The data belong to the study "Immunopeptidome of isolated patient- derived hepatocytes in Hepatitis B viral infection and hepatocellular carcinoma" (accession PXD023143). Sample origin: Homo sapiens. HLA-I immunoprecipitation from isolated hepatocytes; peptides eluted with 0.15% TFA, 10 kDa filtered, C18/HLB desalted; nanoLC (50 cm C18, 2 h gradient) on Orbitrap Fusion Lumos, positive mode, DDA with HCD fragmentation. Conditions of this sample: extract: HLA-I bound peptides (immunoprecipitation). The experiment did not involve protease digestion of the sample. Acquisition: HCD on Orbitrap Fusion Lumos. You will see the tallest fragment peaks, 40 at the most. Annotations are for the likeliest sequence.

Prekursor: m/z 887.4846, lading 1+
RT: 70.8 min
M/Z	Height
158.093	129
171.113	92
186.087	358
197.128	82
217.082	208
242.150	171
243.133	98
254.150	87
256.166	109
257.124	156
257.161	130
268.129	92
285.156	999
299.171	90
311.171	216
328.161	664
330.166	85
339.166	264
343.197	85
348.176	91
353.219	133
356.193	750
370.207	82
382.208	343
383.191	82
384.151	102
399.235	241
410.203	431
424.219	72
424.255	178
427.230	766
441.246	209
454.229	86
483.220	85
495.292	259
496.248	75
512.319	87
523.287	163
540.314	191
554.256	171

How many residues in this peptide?
It has 9 residues.

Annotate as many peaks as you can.
a2 158.093; int. AV 171.113; b2 186.087; int. SE 217.082; int. AVA 242.150; y2-H2O 243.133; int. AAL 256.166; a3 257.161; b3 285.156; y3-H2O 330.166; b4-NH3 339.166; int. AALS 343.197; y3 348.176; b4 356.193; a5 399.235; b5-NH3 410.203; b5 427.230; a6 512.319; b6-NH3 523.287; b6 540.314

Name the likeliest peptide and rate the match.
NAVAALSEI 99%

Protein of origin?
AP-1 complex subunit beta-1 (AP1B1, Q10567), residues 179 to 187; it is shared, with other genes numbering 1.

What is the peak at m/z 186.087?
m/z 186.087 is b2: the first 2 residues (NA), charge 1+.

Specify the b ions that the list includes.
b2, b3, b4, b5 and b6.

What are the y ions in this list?
y3.